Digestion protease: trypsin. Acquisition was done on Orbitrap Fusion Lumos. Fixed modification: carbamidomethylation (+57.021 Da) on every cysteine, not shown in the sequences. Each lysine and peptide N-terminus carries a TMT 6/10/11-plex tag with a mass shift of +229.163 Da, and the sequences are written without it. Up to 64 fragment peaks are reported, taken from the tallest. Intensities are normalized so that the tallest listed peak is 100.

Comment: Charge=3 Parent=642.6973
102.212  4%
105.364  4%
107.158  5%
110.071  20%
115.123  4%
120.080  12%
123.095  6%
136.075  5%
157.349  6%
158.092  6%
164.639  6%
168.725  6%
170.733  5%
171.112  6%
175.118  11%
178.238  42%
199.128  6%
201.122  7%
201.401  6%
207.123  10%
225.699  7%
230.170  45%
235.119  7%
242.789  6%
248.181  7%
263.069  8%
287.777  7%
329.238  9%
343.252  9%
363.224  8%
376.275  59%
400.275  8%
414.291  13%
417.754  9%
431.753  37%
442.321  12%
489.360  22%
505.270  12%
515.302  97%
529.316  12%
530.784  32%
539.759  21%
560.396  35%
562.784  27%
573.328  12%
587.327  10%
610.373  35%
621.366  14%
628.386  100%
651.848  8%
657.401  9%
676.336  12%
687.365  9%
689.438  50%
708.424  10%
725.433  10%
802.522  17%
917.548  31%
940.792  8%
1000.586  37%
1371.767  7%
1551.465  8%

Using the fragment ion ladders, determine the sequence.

Converting the precursor at m/z 642.6973 (3+) to neutral mass gives 1925.070 Da.

y ions, from the C-terminus, starting at water plus a proton (19.018):
y1 376.275: +357.257 = K(+229.16)
y2 489.360: +113.085 = L/I
y3 560.396: +71.036 = A
y4 689.438: +129.042 = E
y5 802.522: +113.084 = L/I
y6 917.548: +115.026 = D
What is left from the last y ion to MH+: 1008.53 = a gap that this step does not resolve

b series (read from the N-terminus; start 1.007, a proton):
b2 400.275: +399.268 = possibly A + V, or G + L/I, after taking off the terminal +229.16 (order not shown)
b3 515.302: +115.027 = D
b4 628.386: +113.084 = L/I
b5 725.433: +97.047 = P

Given the precursor mass, the b ion at 725.433 and the y ion at 917.548 break bonds that are 284.10 apart: possibly H + M(+15.99) (order not shown)

Reading, N- to C-terminus: <399.268>DLP<284.10>DLEALK (unresolved stretches are given as masses). Any L could be I.

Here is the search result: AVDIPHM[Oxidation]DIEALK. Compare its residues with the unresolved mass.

399.268: [TMT6plex]-AV, 399.268 by calculation
284.10: HM[Oxidation], 284.094 by calculation
Whole peptide: calculated 1925.070 Da, measured 1925.070.

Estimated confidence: 99%
Annotation: b4 (628.386); b3 (515.302); y1 (376.275); y4 (689.438); tag ion (230.170); b6 2+ (431.753); y7-CH4SO (1000.586); y3 (560.396); b4-H2O (610.373); y6 (917.548); b8 2+ (562.784); y2 (489.360); H immonium (110.071); y5 (802.522); p-CH4SO 3+ (621.366); b7 2+ (505.270); b5 (725.433); int(PH-CO) (207.123); b2 (400.275); int(M[Oxidation]D) (263.069); int(PH) (235.119)